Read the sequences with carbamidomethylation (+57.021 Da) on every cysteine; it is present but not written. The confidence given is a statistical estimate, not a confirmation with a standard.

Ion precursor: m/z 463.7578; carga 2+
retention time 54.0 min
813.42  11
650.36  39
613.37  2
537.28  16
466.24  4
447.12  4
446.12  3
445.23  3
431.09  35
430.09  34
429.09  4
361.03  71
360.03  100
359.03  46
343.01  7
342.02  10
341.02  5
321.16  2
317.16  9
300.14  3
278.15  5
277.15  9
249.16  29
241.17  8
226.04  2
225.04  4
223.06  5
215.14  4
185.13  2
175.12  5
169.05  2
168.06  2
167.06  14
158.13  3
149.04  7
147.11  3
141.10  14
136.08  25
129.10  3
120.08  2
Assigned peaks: 175.12 y1 +R, 466.24 y3 +QY, 537.28 y4 +A, 650.36 y5 +L, 813.42 y6 +Y, 277.15 b2 +LY, 321.16 y2-NH3, 249.16 a2, 136.08 Y immonium
Peptide call: LYLAQYR [0.99]
Modified residues: none | Molecular formula: C44H67N11O11 | Monoisotopic mass: 925.5022 Da | Precursor error: -1.2 ppm | Matched intensity: 25% | Cleavages seen: 5 of 6 | Organism: Phaffia rhodozyma | Residues the ladder does not order: Q5-Y6

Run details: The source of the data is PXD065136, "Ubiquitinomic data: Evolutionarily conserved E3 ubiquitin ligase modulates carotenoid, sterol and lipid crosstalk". Sample from Phaffia rhodozyma. The sample: strain: CBS 6938; genotype: wild type; material: cells; time: 12 h culture; extract: K-ε-GG ubiquitin remnant peptide enrichment. Protein cleavage by trypsin. Spectra were recorded on Q Exactive HF-X using HCD fragmentation.